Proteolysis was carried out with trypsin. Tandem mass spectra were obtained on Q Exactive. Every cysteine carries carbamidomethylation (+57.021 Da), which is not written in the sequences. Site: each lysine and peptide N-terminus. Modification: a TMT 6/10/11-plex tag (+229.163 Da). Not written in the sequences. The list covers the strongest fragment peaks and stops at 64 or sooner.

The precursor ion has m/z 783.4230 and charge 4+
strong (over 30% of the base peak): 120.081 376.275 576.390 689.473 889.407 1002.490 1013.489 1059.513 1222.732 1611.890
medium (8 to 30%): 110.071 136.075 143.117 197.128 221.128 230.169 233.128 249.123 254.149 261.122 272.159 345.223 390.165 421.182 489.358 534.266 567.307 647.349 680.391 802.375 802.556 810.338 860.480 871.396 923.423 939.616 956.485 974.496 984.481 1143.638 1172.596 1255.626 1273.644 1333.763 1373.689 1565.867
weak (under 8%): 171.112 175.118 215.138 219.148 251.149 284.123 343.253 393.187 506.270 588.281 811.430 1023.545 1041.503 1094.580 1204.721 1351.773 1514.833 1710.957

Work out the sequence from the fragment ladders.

Taking the precursor at m/z 783.4230 with its charge of 4+, we get a neutral mass of 3129.663 Da.

Series: y; read from: C-terminus; start: water plus a proton (19.018):
y1 376.275: +357.257 = K(+229.16)
y2 489.358: +113.083 = L/I
y3 576.390: +87.032 = S
y4 689.473: +113.083 = L/I
y5 802.556: +113.083 = L/I
y6 939.616: +137.060 = H
y? 1222.732: +283.116 = possibly P + W (order not shown)
y? 1351.773: +129.041 = E
y? 1514.833: +163.060 = Y
y? 1611.890: +97.057 = P
y? 1710.957: +99.067 = V
MH+ - last y ion: 1419.71 = a stretch of undetermined residues

b series (read from the N-terminus; start 1.007, a proton):
b1 343.253: +342.246 = L/I with the terminal +229.16
b? 802.375: +459.122 = a stretch of undetermined residues
b? 889.407: +87.032 = S
b? 1002.490: +113.083 = L/I
b? 1059.513: +57.023 = G
b? 1172.596: +113.083 = L/I
b? 1273.644: +101.048 = T

b 1273.644 plus y 1710.957 differs from the neutral mass plus two protons by 147.08 = F

Result: L(459.122 Da)SLGLTFVPYE(283.116 Da)HLLSLK, incomplete where a mass is shown. I and L are not distinguished.

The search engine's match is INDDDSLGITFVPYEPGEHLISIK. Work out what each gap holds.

Gap 459.122 -> NDDD (459.124)
Gap 283.116 -> PGE (283.117)
Peptide mass: 3129.664 Da (calculated).

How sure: 0.99
Identified fragments: [(376.275, "y1"), (489.358, "y2"), (576.390, "y3"), (689.473, "y4"), (802.556, "y5"), (939.616, "y6"), (1222.732, "y9"), (1351.773, "y10"), (1514.833, "y11"), (1611.890, "y12"), (1710.957, "y13"), (343.253, "b1"), (802.375, "b5"), (889.407, "b6"), (1002.490, "b7"), (1059.513, "b8"), (1172.596, "b9"), (1273.644, "b10"), (1204.721, "y9-H2O"), (1333.763, "y10-H2O"), (871.396, "b6-H2O"), (984.481, "b7-H2O"), (1041.503, "b8-H2O"), (1255.626, "b10-H2O"), (974.496, "a7"), (143.117, "int(LG-CO)"), (171.112, "int(LG)"), (197.128, "int(VP)"), (215.138, "int(IT)"), (221.128, "int(TF-CO)"), (233.128, "int(PY-CO)"), (249.123, "int(TF)"), (251.149, "int(HL)"), (254.149, "int(GIT-H2O)"), (261.122, "int(PY)"), (272.159, "int(GIT)"), (284.123, "int(EPG)"), (390.165, "int(PYE)"), (421.182, "int(PGEH)"), (534.266, "int(PGEHL)"), (647.349, "int(PGEHLI)"), (110.071, "imm(H)"), (120.081, "imm(F)"), (136.075, "imm(Y)"), (230.169, "whole tag")]